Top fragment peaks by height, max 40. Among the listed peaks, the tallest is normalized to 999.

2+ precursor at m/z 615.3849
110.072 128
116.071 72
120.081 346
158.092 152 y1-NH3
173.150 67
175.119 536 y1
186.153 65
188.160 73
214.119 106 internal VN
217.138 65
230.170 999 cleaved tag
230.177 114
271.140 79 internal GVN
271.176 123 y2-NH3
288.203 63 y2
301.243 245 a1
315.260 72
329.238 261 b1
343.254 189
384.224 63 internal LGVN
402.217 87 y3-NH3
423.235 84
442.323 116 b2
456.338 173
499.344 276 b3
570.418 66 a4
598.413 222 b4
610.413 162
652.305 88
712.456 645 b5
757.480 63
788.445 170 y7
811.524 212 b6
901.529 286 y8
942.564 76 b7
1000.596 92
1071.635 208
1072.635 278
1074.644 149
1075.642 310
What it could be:
#1 (+229.16)-VLGVNVMLR (99%)
Modifications: a TMT 6/10/11-plex tag on the N-terminus; Formula: C52[13C]4H101N14[15N]O13S; Theoretical neutral mass: 1228.7529 Da; Precursor mass error: +1.9 ppm; Matched intensity: 63%; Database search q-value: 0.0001; Measured neutral mass: 1228.755 Da

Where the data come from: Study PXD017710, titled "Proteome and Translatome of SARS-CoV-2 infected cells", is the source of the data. Biological source: Homo sapiens. Sample details: run type: fraction series; material: cells; fraction: 8. Digestion was done with trypsin. For these measurements the instrument was Q Exactive HF and fragmentation was done by HCD.